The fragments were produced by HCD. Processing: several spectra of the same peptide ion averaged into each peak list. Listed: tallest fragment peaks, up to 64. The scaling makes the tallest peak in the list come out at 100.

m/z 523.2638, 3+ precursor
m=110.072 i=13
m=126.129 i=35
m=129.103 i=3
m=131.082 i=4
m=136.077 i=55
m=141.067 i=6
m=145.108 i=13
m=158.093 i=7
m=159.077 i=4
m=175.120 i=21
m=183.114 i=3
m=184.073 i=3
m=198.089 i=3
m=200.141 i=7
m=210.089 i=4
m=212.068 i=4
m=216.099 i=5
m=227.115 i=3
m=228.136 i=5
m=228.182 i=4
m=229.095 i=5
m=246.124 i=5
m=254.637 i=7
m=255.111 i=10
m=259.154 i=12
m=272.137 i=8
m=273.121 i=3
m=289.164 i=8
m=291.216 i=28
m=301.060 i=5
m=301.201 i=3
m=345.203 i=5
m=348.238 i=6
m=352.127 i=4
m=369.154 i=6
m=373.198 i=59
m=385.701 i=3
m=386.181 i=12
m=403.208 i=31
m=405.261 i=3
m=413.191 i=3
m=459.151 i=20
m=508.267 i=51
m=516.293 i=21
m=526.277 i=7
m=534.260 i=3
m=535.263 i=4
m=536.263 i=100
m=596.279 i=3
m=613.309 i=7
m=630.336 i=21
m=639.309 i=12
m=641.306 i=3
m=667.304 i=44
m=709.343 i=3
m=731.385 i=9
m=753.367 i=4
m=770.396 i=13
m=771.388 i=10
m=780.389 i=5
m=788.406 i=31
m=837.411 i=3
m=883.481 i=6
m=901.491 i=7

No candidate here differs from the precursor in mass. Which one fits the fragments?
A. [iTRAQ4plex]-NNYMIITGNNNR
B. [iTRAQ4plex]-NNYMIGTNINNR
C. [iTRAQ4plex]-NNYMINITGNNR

Pick B, [iTRAQ4plex]-NNYMIGTNINNR.

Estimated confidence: confident
What each peak is: y1 175.120, y2 289.164, y3 403.208, y4 516.293, y5 630.336, y6 731.385, y7 788.406, y8 901.491, b1 259.154, b2 373.198, b3 536.263, b4 667.304, b5 780.389, b6 837.411, y1-NH3 158.093, y2-NH3 272.137, y3-NH3 386.181, y5-NH3 613.309, y7-H2O 770.396, y7-H2O²⁺ 385.701, y8-H2O 883.481, a2 345.203, a3 508.267, a4 639.309, GT-CO internal 131.082, GT-H2O internal 141.067, GT internal 159.077, TN-H2O internal 198.089, NI-CO internal 200.141, TN internal 216.099, NI internal 228.136, NN internal 229.095, GTN-H2O internal 255.111, GTN internal 273.121, imm(Y) 136.077, intact tag 145.108, y7-H2O+i 771.388